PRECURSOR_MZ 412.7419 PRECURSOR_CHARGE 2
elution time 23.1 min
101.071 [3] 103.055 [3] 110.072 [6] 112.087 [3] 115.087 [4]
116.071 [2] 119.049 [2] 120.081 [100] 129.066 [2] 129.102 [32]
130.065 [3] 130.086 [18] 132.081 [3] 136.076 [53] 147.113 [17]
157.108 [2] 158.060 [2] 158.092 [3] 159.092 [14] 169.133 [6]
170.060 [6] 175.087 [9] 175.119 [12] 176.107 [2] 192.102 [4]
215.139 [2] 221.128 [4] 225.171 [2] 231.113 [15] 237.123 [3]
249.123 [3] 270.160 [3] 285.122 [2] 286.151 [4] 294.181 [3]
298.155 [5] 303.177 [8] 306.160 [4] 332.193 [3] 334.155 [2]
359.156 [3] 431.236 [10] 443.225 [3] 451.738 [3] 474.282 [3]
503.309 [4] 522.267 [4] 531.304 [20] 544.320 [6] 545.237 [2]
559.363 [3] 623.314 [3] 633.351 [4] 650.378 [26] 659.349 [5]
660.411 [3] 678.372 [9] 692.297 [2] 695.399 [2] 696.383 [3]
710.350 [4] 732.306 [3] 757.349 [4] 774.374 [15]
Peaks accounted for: 147.113 (y1+), 294.181 (y2+), 474.282 (b4+), 531.304 (b5+), 678.372 (b6+), 129.102 (y1-H2O+), 130.086 (y1-NH3+), 503.309 (a5+), 650.378 (a6+), 112.087 (immonium R-NH3), 120.081 (immonium F)
Top hit: RIFGGFK
Posterior probability: 95%
Modified residues: none
Precursor mass error: -1.5 ppm
Backbone bonds with an ion: 3 of 6
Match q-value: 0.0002
Stretches of unproven order: R1-G4
Likely also present: FWKDDLQQR, charge 3, m/z 412.54; its peaks: 175.119 (y1+), 303.177 (y2+), 334.155 (b2+), 431.236 (y3+), 544.320 (y4+), 659.349 (y5+), 774.374 (y6+)

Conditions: Proteins were proteolysed with trypsin. MS instrument: Q Exactive HF-X.